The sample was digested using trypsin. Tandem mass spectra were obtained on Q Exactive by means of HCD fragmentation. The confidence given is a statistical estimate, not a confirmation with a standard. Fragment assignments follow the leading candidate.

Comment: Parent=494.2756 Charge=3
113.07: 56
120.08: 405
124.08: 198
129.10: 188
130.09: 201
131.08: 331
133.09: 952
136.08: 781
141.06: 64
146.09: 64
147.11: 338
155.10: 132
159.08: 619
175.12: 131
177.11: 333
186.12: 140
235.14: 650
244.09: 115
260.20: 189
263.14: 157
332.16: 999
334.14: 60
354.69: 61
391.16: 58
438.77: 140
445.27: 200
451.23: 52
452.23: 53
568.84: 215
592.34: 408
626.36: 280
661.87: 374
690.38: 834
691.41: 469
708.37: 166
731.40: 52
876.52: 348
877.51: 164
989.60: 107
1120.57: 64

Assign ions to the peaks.
  147.11 y1 +K
  260.20 y2 +I
  445.27 y4 +GQ
  592.34 y5 +F
  691.41 y6 +V
  876.52 y7 +K(cam)
  438.77 y7^2
  989.60 y8 +L
  568.84 y9^2 +F
  626.36 y10^2 +D
  661.87 y11^2 +A
  690.38 y12^2 +G
  159.08 b2 +TG
  129.10 y1-H2O
  130.09 y1-NH3
  141.06 b2-H2O
  131.08 a2
  244.09 internal-GAD
  334.14 internal-ADF
  391.16 internal-GADF
  120.08 immonium F

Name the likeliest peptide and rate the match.
TGADFLK(cam)VFGQIK (strong)

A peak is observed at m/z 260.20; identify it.
The identity of the m/z 260.20 peak is y2: the last 2 residues (IK), charge 1+.

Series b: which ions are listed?
b2.